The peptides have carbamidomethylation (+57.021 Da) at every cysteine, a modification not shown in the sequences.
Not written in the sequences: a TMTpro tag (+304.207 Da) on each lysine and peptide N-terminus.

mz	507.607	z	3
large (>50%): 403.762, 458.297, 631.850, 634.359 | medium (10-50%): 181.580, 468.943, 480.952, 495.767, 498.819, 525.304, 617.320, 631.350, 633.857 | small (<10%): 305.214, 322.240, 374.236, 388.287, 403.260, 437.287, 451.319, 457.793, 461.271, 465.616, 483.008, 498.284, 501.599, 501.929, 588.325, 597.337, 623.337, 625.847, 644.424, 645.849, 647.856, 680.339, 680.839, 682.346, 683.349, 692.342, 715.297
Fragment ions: 451.319 y1 +K; 403.762 y4++ +QAR; 461.271 y5++ +D; 525.304 y6++ +Q; 715.297 b3 +S(ph)QD; 617.320 b3-H3PO4; 501.599 prec-H2O+++; 501.929 prec-NH3+++; 305.214 whole tag
Rank 1: S(ph)QDQARK
Reliability: 98%
Alternative assignments: n/a
Monoisotopic mass: 1519.8005 Da
Matched intensity: 30%
Bonds covered: 4 of 6
Observed mass: 1519.799 Da

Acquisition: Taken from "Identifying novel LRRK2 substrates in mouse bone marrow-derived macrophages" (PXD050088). The sample is from Mus musculus. Conditions of this sample: material: bone marrow-derived macrophages. The protease here was trypsin. Spectra from Orbitrap Eclipse, fragmentation method CID.